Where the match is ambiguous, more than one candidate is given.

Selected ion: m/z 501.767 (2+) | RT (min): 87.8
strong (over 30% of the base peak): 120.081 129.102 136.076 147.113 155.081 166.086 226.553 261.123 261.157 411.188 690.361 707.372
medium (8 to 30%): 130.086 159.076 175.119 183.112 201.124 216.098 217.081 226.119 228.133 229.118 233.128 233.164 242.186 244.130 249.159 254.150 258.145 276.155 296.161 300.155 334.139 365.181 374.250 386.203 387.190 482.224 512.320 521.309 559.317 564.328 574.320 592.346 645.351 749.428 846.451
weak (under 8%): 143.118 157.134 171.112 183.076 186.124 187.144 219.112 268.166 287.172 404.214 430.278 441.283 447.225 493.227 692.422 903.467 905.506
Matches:
1) (-17.03)-QALDAFLNK (99%)
Backbone bonds with an ion: 6 of 8; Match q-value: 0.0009; Protein match: Family 4 glycosyl hydrolase, alpha-galactosidase/6-phospho-beta-glucosidase (Ferpe_1126, H9UCI4); Protein's organism: Fervidobacterium pennivorans; Order not shown by the fragments: Q1-A2, F6-L7
Fragment annotation: imm(F) 120.081, y1-H2O 129.102, y1-NH3 130.086, y1 147.113, a2 155.081, b2 183.076, y2-NH3 244.130, y2 261.157, a3 268.166, b3 296.161, ALD internal 300.155, DAF internal 334.139, b4 411.188, LDAF internal 447.225, b5 482.224, y4 521.309, y5 592.346, y6 707.372

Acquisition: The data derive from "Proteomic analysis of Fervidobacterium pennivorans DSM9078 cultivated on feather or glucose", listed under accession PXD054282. The sample was obtained from Fervidobacterium pennivorans DSM 9078. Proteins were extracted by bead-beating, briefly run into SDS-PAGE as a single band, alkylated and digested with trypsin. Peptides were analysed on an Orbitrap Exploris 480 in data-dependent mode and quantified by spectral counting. Conditions of this sample: strain: DSM 9078; genome: CP003260. Peptides were produced with trypsin as the protease. Spectrometer: Orbitrap Exploris 480.